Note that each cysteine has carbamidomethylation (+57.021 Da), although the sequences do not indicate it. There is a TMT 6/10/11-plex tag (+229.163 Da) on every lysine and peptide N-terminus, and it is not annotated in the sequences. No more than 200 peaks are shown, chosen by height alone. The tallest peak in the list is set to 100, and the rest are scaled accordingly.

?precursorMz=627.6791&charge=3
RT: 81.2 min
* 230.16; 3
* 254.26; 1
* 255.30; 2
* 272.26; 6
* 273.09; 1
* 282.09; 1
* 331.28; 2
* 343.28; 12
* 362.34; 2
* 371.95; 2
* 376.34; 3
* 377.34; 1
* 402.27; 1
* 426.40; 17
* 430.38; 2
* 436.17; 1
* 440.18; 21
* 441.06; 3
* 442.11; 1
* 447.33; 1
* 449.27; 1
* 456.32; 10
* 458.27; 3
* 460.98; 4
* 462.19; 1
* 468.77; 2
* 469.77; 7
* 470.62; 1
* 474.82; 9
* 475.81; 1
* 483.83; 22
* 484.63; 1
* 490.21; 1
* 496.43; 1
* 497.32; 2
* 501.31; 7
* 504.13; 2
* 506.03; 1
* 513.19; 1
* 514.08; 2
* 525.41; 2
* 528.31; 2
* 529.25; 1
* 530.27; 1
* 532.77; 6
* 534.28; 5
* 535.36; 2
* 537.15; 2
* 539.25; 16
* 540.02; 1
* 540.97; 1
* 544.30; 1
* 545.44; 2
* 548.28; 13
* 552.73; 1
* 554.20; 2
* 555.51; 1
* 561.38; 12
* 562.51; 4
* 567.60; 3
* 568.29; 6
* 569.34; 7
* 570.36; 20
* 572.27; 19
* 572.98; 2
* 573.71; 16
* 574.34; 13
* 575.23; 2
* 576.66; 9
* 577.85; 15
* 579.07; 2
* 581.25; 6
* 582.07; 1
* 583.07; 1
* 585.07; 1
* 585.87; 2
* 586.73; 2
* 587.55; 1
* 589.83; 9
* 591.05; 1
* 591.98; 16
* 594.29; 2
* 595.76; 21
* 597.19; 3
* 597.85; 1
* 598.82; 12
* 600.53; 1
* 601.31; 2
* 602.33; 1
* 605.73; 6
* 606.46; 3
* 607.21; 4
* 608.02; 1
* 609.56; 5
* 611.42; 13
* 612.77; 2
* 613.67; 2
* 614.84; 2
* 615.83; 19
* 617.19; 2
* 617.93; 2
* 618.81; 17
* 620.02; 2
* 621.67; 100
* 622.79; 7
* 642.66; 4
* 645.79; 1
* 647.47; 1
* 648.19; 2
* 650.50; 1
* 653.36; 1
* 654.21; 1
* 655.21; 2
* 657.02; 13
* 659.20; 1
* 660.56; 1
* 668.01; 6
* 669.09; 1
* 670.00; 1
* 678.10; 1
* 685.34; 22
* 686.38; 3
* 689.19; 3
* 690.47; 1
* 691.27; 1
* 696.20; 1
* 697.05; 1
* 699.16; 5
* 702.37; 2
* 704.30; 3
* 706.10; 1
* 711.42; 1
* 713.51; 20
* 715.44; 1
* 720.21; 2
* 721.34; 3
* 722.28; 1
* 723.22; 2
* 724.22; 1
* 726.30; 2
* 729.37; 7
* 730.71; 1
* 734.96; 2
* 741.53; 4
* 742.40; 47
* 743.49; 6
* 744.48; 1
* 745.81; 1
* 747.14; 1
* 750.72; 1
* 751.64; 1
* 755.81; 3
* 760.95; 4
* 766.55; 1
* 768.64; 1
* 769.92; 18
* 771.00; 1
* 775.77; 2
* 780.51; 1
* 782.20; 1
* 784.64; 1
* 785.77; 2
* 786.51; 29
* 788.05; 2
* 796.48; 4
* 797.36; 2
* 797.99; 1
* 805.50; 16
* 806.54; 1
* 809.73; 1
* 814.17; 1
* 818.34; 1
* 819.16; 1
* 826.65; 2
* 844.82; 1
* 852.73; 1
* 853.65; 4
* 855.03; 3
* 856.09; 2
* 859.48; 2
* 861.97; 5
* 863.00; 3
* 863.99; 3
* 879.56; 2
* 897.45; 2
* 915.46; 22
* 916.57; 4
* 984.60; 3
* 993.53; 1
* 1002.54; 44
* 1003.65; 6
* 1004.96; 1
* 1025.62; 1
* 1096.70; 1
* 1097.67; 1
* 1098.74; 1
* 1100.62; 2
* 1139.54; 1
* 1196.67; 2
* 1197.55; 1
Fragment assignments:
m/z 272.26: y2
m/z 343.28: y3
m/z 456.32: y4
m/z 569.34: y5
m/z 729.37: y6
m/z 786.51: y7
m/z 915.46: y8
m/z 458.27: y8^2+
m/z 1002.54: y9
m/z 570.36: y10^2+
m/z 598.82: y11^2+
m/z 430.38: b2
m/z 501.31: b3
m/z 572.27: b4
m/z 685.34: b5
m/z 742.40: b6
m/z 879.56: b7
m/z 440.18: b7^2+
m/z 483.83: b8^2+
m/z 548.28: b9^2+
m/z 576.66: b10^2+
m/z 657.02: b11^2+
m/z 713.51: b12^2+
m/z 769.92: b13^2+
m/z 805.50: b14^2+
m/z 561.38: y10-H2O^2+
m/z 589.83: y11-H2O^2+
m/z 474.82: b8-H2O^2+
m/z 539.25: b9-H2O^2+
m/z 621.67: precursor-H2O^3+
m/z 686.38: b5 M+1
m/z 743.49: b6 M+1
m/z 916.57: y8 M+1
m/z 1003.65: y9 M+1
Proposed sequence: TVAAIGHSEGCLLAPR (99%)
PTMs: only the fixed ones
Calculated monoisotopic mass: 1880.0141 Da
Intensity explained: 55%
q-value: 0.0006
Specificity: one end was not made by the enzyme

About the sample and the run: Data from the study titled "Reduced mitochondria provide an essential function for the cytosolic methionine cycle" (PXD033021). The sample comes from Paratrimastix pyriformis. The sample: material: cells; tmt channels: differential centrifugation subcellular fractions (LOPIT). Digestion was done with trypsin. Spectra from Orbitrap Fusion, fragmentation method CID. Fragment tolerance: 0.5 m/z.